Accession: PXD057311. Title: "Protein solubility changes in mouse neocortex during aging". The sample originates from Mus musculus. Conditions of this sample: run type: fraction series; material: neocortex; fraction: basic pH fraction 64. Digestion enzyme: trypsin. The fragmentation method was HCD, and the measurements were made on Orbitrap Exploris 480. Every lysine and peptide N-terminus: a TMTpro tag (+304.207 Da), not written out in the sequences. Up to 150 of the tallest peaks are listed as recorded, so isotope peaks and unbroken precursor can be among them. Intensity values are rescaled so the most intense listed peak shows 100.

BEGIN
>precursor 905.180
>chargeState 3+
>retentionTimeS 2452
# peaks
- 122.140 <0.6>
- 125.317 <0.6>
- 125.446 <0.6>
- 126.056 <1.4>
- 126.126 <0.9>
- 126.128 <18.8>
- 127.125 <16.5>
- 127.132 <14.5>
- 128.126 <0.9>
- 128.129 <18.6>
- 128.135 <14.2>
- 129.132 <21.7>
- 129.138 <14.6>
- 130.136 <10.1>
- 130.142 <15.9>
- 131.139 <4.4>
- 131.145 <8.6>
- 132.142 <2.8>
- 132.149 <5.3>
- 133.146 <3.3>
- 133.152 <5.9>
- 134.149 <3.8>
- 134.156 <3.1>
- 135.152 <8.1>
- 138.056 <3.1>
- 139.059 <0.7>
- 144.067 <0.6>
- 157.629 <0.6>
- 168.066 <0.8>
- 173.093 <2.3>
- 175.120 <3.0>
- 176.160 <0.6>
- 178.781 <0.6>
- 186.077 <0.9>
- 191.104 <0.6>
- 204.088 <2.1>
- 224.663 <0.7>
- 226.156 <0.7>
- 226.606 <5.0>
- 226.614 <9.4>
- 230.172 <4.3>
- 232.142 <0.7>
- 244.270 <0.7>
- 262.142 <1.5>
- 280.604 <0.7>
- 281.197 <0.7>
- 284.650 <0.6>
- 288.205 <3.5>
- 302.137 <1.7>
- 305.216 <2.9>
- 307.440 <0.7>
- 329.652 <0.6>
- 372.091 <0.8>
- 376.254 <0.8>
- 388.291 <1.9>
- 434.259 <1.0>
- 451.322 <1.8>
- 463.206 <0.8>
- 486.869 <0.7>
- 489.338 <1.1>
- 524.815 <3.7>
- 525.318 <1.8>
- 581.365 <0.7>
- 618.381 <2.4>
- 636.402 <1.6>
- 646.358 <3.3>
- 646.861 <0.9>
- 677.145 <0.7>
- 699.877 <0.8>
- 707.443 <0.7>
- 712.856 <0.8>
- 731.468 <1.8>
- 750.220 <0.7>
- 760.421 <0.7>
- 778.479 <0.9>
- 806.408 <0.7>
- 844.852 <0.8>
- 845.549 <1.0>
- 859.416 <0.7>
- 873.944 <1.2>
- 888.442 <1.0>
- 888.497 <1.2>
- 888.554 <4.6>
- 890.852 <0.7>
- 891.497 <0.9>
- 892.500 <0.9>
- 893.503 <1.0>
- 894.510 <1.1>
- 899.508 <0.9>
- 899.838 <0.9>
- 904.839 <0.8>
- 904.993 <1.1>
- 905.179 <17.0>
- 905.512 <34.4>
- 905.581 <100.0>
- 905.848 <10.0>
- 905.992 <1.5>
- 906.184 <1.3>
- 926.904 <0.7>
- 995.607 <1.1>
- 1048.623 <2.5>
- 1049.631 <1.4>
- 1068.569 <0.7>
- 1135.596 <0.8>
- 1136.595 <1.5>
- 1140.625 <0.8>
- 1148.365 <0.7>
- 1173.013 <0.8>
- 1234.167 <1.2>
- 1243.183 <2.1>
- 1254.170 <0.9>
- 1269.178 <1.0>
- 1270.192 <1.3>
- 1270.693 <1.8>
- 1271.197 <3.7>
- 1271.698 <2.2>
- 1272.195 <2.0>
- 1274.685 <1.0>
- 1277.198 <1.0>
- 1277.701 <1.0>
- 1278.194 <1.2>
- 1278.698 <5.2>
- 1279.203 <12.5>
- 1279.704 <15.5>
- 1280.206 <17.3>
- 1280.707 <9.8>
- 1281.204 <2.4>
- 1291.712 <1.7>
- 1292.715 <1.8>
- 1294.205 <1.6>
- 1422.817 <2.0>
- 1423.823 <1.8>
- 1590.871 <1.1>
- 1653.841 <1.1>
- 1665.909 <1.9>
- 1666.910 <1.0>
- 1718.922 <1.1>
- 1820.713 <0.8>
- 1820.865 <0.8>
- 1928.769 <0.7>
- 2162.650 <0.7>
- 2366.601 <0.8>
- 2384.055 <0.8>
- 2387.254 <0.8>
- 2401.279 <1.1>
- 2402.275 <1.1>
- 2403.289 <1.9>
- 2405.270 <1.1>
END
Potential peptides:
  EKEGAALDQDNRAAGQK, firm
Chemical formula: C96[13C]21H196N28[15N]6O38 | Calculated mass: 2712.4976 Da | Intensity explained: 51% | Backbone bonds with an ion: 10 of 16 | Source protein: Microtubule-associated protein 1A (Map1a, Q9QYR6) | Residues: 1531-1547 | Species: Mus musculus | Neutral mass: 2712.518 Da | Order not fixed by the main ion series: K2-E3, G4-A5, L7-D8, Q9-D10, N11-R12, G15-Q16
Fragment assignments: {"905.512": "parent+++ M+1", "129.132": "tag reporter", "126.128": "tag reporter", "128.129": "tag reporter", "905.179": "parent+++", "127.125": "tag reporter", "130.142": "tag reporter", "129.138": "tag reporter", "127.132": "tag reporter", "128.135": "tag reporter", "130.136": "tag reporter", "905.848": "parent+++ M+2", "131.145": "tag reporter", "135.152": "tag reporter", "133.152": "tag reporter", "132.149": "tag reporter", "131.139": "tag reporter", "134.149": "tag reporter", "524.815": "y7++", "646.358": "y9++", "133.146": "tag reporter", "134.156": "tag reporter", "305.216": "tag ion", "132.142": "tag reporter", "1048.623": "y7+", "1422.817": "b8+", "1665.909": "b10+", "525.318": "y7++ M+1", "451.322": "y1+", "1292.715": "y9+ M+1", "1423.823": "b8+ M+1", "1291.712": "y9+", "636.402": "y3+", "1049.631": "y7+ M+1", "906.184": "parent+++ M+3", "1590.871": "y12+", "995.607": "b3+", "1718.922": "y14+", "434.259": "b1+", "1666.910": "b10+ M+1", "1274.685": "y9-NH3+", "126.126": "tag reporter", "778.479": "y5+", "899.508": "parent-NH3+++", "646.861": "y9++ M+1", "899.838": "parent-NH3+++ M+1", "128.126": "tag reporter", "707.443": "y4+", "760.421": "y11++"}